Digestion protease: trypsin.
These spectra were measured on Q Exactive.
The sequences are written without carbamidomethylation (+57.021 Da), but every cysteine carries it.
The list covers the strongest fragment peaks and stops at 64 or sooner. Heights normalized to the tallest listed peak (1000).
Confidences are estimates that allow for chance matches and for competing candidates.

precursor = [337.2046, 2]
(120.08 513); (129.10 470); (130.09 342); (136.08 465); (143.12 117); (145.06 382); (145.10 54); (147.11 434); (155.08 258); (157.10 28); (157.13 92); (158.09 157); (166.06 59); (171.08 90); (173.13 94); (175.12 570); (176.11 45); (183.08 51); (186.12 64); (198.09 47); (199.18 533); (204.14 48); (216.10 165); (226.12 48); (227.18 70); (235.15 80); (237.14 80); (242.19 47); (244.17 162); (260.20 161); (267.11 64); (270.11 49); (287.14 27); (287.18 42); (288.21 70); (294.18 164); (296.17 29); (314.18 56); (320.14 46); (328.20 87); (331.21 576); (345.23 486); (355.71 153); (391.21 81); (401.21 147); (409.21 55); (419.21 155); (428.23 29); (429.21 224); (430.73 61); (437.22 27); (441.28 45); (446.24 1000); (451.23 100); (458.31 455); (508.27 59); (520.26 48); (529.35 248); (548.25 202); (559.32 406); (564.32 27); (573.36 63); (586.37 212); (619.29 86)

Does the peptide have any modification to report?
None.

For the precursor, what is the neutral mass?
672.395 Da, calculated as (m/z − 1.00728) × 2.

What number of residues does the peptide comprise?
The peptide is 7 residues long.

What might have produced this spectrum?
SGALGLR [secure]

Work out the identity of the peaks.
175.12 y1 +R | 288.21 y2 +L | 345.23 y3 +G | 458.31 y4 +L | 529.35 y5 +A | 586.37 y6 +G | 145.06 b2 +SG | 216.10 b3 +A | 158.09 y1-NH3 | 441.28 y4-NH3 | 198.09 b3-H2O | 328.20 precursor-H2O^2

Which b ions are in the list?
b2 and b3.